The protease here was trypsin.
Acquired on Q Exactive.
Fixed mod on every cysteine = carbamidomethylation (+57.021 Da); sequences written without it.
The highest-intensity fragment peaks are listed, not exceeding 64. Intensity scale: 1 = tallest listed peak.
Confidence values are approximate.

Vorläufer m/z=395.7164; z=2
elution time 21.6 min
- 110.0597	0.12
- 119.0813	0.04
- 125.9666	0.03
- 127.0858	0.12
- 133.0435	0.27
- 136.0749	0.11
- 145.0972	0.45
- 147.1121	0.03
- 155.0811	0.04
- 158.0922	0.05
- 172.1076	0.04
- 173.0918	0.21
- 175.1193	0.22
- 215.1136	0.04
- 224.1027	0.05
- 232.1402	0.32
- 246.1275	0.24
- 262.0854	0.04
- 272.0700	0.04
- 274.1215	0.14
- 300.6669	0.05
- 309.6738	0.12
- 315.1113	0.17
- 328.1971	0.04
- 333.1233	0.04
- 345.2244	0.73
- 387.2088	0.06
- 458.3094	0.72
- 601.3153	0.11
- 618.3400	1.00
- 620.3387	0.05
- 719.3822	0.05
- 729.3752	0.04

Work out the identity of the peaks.
175.12 → y1 +R
232.14 → y2 +G
345.22 → y3 +L
458.31 → y4 +L
618.34 → y5 +C
309.67 → y5++
719.38 → y6 +T
173.09 → b2 +AT
333.12 → b3 +C
158.09 → y1-NH3
215.11 → y2-NH3
328.20 → y3-NH3
601.32 → y5-NH3
155.08 → b2-H2O
315.11 → b3-H2O
145.10 → a2
246.13 → internal-CL-CO
262.09 → internal-TC
274.12 → internal-CL
387.21 → internal-CLL
133.04 → imm C(cam)

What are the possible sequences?
ATCLLGR
How sure: very high

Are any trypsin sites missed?
Missed cleavages: none.